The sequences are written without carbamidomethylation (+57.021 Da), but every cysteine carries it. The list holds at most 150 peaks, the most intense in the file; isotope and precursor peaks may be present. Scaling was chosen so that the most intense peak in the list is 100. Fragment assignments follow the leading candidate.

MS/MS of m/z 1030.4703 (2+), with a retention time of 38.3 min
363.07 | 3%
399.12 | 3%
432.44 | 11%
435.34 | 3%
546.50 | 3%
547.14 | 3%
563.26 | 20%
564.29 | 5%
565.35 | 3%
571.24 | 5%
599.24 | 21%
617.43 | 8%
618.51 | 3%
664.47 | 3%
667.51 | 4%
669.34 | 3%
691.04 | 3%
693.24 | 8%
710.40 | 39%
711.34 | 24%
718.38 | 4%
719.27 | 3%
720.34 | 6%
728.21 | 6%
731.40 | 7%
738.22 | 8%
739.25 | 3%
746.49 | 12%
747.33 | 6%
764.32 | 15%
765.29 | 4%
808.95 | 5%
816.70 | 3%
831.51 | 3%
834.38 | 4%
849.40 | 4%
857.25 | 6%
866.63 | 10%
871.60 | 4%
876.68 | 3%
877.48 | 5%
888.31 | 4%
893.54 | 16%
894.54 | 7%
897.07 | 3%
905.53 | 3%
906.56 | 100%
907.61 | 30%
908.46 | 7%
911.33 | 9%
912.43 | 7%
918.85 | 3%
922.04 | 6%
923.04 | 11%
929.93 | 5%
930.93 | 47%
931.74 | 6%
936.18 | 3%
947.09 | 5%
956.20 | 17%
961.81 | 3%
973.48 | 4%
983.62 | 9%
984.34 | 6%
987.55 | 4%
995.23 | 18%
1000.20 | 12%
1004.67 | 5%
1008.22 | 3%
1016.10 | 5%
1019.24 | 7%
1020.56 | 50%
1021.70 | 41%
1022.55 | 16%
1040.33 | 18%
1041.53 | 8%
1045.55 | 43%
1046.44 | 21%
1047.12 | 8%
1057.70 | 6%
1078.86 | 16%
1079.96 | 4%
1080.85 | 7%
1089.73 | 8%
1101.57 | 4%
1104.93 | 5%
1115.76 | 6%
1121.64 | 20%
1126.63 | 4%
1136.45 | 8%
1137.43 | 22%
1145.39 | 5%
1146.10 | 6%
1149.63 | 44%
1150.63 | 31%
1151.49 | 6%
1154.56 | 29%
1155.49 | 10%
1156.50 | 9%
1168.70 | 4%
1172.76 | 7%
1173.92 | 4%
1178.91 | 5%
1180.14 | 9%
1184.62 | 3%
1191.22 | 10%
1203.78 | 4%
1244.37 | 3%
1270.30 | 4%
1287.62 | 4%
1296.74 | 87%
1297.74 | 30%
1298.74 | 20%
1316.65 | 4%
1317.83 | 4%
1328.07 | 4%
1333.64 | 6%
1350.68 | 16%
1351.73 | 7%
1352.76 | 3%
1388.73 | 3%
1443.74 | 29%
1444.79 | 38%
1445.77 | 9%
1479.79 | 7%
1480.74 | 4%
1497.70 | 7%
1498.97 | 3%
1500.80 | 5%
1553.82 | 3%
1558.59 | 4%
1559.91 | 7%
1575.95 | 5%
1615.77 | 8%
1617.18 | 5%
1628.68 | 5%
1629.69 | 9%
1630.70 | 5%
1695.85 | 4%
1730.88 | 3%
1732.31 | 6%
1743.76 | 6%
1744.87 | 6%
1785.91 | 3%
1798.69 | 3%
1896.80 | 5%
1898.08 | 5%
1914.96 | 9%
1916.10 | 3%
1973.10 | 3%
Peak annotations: y4+ (432.44), y5+ +M (563.26), y6+ +F (710.40), y8+ +PV (906.56), y9+ +N (1020.56), y10+ +E (1149.63), y11+ +F (1296.74), y12+ +F (1443.74), y14+ +GD (1615.77), y15+ +D (1730.88), b6+ (617.43), b7+ +F (764.32), b8+ +F (911.33), b9+ +E (1040.33), b10+ +N (1154.56), b12+ +PV (1350.68), b13+ +F (1497.70), b14+ +M (1628.68), b15+ +D (1743.76), b6-H2O+ (599.24), b7-H2O+ (746.49), b8-H2O+ (893.54), b10-H2O+ (1136.45), b10-NH3+ (1137.43), b12-NH3+ (1333.64), b13-H2O+ (1479.79), b17-NH3+ (1896.80), y5+ isotope (564.29), b6+ isotope (618.51), y6+ isotope (711.34), b7-H2O+ isotope (747.33), b7+ isotope (765.29), b8-H2O+ isotope (894.54), y8+ isotope (907.61), b8+ isotope (912.43), b9+ isotope (1041.53), y10+ isotope (1150.63), b10+ isotope (1155.49), y11+ isotope (1297.74), b12+ isotope (1351.73), b15+ isotope (1744.87)
Suggested sequence: SIEDGDFFENPVFMDGIK 0.99
Matched intensity: 50%
From protein: 2,3-bisphosphoglycerate-independent phosphoglycerate mutase (gpmI, A0AAC9QRA7)
Position in protein: 85-102
Neutral mass: 2058.926 Da
Residues the ladder does not order: S1-E3, G5-D6, P11-V12, G16-K18

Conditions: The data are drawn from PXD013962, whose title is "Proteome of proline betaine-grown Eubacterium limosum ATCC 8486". This one is from Eubacterium limosum. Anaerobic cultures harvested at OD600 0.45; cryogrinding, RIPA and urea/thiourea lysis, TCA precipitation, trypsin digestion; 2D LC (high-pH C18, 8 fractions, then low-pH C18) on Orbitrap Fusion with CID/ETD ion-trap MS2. The sample: strain: ATCC 8486; material: cells; medium: defined medium with 50 mM proline betaine; treatment: growth substrate proline betaine. Protein cleavage by trypsin. Acquisition was done on Orbitrap Fusion. Fragment masses are of low resolution, good to about 0.5 m/z.